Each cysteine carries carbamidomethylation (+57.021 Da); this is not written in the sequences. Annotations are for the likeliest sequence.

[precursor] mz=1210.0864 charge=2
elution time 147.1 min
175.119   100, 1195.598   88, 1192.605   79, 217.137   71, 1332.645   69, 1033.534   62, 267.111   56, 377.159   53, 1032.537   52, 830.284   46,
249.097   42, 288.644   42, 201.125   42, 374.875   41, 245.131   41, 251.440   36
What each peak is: 175.119 y1 +R, 1032.537 y9, 1195.598 y10 +Y, 1332.645 y11 +H, 245.131 b2 +LM, 217.137 a2, 201.125 int. SI, 1033.534 y9 M+1
Candidate peptides:
  LMGSIEEAQQHYAELSESIQR: fairly high
Molecular formula: C102H163N29O37S | Mass error: +4.0 ppm | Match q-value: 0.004 | Protein: CCDC113/CCDC96 coiled-coil domain-containing protein (CHLRE_03g160050v5, A0A2K3DWC0) | Termini: one end was not made by the enzyme | Order not fixed by the main ion series: L1-M2, G3-Q10, A13-Q20

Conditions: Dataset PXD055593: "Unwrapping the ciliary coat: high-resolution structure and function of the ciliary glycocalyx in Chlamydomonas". The biological source of the sample is Chlamydomonas reinhardtii. The sample: strain: M32; genotype: wild type; material: isolated cilia. Protein digestion was performed with trypsin. Fragmentation was carried out by HCD, with Q Exactive HF as the instrument.